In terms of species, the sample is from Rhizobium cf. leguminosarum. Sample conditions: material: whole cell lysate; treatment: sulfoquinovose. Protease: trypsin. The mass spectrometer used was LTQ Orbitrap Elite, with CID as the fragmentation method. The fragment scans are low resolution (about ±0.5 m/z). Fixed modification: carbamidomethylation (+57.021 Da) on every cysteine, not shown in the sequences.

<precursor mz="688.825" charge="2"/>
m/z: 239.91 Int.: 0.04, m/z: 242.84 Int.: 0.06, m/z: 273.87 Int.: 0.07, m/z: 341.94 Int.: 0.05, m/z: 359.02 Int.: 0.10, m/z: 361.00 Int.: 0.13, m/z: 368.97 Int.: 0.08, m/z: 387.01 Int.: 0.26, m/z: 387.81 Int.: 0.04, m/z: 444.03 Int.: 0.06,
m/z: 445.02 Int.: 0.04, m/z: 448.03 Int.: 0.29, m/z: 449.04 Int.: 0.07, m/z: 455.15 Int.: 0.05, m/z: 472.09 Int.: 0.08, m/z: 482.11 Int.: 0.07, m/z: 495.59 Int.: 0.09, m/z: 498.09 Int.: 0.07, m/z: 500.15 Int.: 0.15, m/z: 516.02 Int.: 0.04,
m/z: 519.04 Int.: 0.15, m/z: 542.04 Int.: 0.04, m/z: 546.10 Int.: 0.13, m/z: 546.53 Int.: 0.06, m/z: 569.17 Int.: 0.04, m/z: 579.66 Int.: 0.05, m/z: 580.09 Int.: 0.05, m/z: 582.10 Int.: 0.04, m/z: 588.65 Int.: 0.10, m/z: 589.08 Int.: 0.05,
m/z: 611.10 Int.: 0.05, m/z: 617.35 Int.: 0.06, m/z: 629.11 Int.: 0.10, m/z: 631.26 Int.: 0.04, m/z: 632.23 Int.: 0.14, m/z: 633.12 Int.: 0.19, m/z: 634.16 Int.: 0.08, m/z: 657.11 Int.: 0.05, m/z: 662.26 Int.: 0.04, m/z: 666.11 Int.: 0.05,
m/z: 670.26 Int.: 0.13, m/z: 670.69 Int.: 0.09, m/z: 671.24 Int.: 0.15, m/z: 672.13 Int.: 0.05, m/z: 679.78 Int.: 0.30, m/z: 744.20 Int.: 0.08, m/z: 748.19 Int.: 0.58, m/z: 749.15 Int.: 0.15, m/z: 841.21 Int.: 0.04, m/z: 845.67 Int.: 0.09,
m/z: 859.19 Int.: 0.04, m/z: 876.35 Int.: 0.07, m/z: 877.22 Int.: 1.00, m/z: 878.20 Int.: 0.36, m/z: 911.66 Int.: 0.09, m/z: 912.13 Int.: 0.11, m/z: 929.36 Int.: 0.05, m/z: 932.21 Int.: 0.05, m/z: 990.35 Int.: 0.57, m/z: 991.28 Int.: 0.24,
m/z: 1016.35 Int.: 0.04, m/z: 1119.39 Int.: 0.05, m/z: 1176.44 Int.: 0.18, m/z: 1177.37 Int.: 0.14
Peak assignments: 361.00 [y2], 448.03 [y3], 519.04 [y4], 633.12 [y5], 748.19 [y6], 877.22 [y7], 990.35 [y8], 495.59 [y8++], 1119.39 [y9], 1176.44 [y10], 588.65 [y10++], 632.23 [y11++], 387.01 [b4], 500.15 [b5], 629.11 [b6], 744.20 [b7], 929.36 [b9], 1016.35 [b10], 859.19 [y7-H2O], 239.91 [b3-H2O], 368.97 [b4-H2O], 482.11 [b5-H2O], 611.10 [b6-H2O], 841.21 [b8-NH3], 359.02 [a4], 472.09 [a5], 679.78 [p-H2O++], 387.81 [b4 M+1], 449.04 [y3 M+1], 634.16 [y5 M+1], 749.15 [y6 M+1], 878.20 [y7 M+1], 991.28 [y8 M+1], 1177.37 [y10 M+1]
Proposed peptides: {"LSGEIEDNASWR": "99%"}
PTMs: none; Formula: C58H89N17O22; Theoretical neutral mass: 1375.6368 Da; Matched intensity: 75%; Neutral mass: 1375.635 Da